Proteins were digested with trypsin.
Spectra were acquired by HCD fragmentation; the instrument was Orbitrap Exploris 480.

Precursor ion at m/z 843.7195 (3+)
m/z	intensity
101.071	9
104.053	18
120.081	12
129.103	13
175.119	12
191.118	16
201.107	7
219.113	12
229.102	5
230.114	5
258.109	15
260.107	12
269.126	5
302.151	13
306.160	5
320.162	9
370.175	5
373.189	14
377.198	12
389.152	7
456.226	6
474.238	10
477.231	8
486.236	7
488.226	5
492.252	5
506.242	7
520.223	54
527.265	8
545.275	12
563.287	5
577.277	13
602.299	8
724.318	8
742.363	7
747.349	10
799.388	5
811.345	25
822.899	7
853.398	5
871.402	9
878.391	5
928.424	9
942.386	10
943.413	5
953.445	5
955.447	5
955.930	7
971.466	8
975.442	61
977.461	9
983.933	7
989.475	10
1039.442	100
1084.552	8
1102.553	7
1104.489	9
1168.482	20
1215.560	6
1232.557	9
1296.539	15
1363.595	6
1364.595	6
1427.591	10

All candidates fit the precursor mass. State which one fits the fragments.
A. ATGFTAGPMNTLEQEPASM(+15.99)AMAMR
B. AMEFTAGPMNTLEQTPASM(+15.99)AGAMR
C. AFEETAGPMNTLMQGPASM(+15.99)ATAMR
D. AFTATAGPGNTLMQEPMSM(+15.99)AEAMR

Candidate D.

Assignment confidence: 0.99
Annotated peaks: 101.071 = imm Q; 104.053 = imm M; 120.081 = imm F; 175.119 = y1+; 191.118 = a2+; 201.107 = internal PM-CO; 219.113 = b2+; 229.102 = internal PM; 230.114 = internal TAG; 258.109 = internal QE; 260.107 = internal MQ; 269.126 = internal PGN; 302.151 = b3-H2O+; 306.160 = y2+; 320.162 = b3+; 370.175 = internal PGNT; 373.189 = b4-H2O+; 377.198 = y3+; 389.152 = internal MQE; 474.238 = b5-H2O+; 488.226 = y4-H2O+; 492.252 = b5+; 506.242 = y4+; 520.223 = y9++; 545.275 = b6-H2O+; 563.287 = b6+; 577.277 = y5+; 602.299 = b7-H2O+; 724.318 = y6+; 747.349 = y7-CH4SO+; 811.345 = y7+; 871.402 = b10-NH3+; 878.391 = y15++; 942.386 = y8+; 971.466 = b11-H2O+; 975.442 = y9-CH4SO+; 983.933 = y18++; 989.475 = b11+; 1039.442 = y9+; 1084.552 = b12-H2O+; 1102.553 = b12+; 1104.489 = y10-CH4SO+; 1168.482 = y10+; 1296.539 = y11+; 1427.591 = y12+